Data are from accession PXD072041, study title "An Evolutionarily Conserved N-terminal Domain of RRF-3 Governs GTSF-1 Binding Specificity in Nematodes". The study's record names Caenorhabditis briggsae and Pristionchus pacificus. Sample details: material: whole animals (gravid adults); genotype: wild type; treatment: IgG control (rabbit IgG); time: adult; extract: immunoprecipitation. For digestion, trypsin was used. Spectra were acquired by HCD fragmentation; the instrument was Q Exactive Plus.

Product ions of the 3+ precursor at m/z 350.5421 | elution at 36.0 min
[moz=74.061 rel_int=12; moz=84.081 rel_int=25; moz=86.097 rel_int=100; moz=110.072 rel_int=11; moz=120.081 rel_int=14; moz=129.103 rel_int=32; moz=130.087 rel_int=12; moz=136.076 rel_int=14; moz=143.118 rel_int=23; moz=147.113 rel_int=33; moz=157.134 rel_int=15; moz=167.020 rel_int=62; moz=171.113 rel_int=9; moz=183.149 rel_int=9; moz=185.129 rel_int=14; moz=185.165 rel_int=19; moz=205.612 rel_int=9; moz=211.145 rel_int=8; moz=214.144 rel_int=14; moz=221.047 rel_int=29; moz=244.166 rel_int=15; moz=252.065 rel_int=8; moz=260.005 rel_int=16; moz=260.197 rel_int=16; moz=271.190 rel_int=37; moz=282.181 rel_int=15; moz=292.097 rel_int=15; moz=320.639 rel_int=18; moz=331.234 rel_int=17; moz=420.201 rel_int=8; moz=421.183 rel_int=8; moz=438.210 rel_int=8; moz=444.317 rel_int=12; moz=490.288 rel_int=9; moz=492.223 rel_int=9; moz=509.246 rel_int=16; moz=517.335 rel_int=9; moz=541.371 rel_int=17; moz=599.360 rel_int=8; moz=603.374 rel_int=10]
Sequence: QHTAAPLALK
Confidence: very high
Other possibilities: none
Modified residues: none | Theoretical neutral mass: 1048.6029 Da | Error: +1.5 ppm | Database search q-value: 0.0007 | Protein: Ketn-1 (WBGene00115220, A0A2A6C1B7) | Residues: 3923-3932 | Observed mass: 1048.604 Da
Fragment ions: y1 147.113; y1^2 74.061; y2 260.197; y3 331.234; y4 444.317; y5 541.371; y5^2 271.190; b4 438.210; b5 509.246; y1-18 129.103; y1-17 130.087; b4-18 420.201; b4-17 421.183; b5-17 492.223; internal LA-28 157.134; internal PL-28 183.149; internal LA 185.129; internal PL 211.145; internal APL 282.181; imm. K-17 84.081; imm. L/I 86.097; imm. H 110.072